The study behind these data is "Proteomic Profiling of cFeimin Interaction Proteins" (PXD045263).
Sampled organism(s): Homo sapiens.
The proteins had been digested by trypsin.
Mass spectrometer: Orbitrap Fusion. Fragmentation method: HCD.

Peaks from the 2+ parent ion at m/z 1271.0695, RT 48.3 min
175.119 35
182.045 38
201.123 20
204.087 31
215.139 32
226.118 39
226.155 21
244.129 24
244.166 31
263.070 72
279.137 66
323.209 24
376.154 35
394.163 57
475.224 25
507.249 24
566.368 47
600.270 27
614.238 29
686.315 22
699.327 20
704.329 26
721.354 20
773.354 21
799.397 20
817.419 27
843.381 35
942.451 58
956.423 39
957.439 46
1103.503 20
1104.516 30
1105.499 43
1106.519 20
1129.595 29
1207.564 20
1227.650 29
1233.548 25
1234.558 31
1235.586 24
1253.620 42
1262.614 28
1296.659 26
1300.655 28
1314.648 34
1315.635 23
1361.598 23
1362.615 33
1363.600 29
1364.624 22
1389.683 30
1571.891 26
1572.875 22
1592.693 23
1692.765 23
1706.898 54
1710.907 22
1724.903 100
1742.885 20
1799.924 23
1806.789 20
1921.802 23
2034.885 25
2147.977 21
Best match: none found
Neutral mass: 2540.124 Da